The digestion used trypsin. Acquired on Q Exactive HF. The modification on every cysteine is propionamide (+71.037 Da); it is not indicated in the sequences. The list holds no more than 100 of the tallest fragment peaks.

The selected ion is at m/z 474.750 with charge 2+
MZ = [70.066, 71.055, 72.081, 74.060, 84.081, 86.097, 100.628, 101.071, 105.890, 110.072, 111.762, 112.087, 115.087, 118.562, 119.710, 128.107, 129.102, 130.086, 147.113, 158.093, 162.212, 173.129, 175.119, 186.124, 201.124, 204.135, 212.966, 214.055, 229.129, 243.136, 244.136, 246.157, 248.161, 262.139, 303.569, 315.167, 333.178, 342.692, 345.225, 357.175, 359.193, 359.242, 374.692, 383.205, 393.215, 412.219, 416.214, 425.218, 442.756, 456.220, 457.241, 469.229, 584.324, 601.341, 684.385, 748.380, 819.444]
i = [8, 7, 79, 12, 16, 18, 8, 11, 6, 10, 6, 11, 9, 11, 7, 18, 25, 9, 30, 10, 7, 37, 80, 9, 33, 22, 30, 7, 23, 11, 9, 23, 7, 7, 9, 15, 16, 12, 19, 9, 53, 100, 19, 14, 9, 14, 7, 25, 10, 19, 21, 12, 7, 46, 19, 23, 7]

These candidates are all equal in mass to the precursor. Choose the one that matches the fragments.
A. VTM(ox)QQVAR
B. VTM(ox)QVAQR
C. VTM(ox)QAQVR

A fits best. Tally of matched b and y ions: 8 for A, 6 for B and 6 for C.

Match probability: 99%
Fragment ions:
72.08	imm(V)
74.06	imm(T)
101.07	imm(Q)
112.09	imm(R-NH3)
158.09	y1-NH3
173.13	a2
175.12	y1
201.12	b2
229.13	y2-NH3
246.16	y2
342.69	y6-CH4SO^2
345.23	y3
374.69	y6^2
393.22	y7-CH4SO^2
412.22	b4-CH4SO
416.21	y7-H2O^2
425.22	y7^2
601.34	y5
684.39	y6-CH4SO
748.38	y6